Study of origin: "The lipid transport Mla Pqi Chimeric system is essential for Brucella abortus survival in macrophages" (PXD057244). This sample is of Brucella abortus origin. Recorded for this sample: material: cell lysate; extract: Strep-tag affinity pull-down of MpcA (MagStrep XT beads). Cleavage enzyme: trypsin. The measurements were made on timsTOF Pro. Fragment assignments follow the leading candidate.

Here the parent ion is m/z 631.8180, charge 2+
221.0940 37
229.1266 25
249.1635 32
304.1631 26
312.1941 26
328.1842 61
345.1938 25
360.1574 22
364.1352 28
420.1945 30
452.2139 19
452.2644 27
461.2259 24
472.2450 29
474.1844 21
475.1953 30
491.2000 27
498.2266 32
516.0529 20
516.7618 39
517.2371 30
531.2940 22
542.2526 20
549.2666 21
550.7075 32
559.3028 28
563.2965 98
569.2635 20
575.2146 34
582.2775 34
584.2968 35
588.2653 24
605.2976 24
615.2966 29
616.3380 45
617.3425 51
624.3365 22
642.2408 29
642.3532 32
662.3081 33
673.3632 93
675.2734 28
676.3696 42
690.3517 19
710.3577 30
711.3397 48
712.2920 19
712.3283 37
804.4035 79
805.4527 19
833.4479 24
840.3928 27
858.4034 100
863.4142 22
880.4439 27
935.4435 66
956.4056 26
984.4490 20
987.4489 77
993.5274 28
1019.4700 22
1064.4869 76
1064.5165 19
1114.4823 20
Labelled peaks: y2 +ER at 304.1631, y5 +LQA at 616.3380, y6 +G at 673.3632, y7 +M at 804.4035, y8 +M at 935.4435, y9 +E at 1064.4869, y10 2+ +V at 582.2775, b3 +VVE at 328.1842, internal-VEM at 360.1574, internal-VEMM at 491.2000
Possible sequences:
#1 VVEMMGLQAER (0.99)
Modifications: none
Theoretical neutral mass: 1261.6159 Da
Mass error: +4.4 ppm
Matched intensity: 24%
Bonds covered: 7 of 10
Organism: Brucella abortus
Neutral mass: 1261.621 Da
Order not shown by the fragments: L7-A9, E10-R11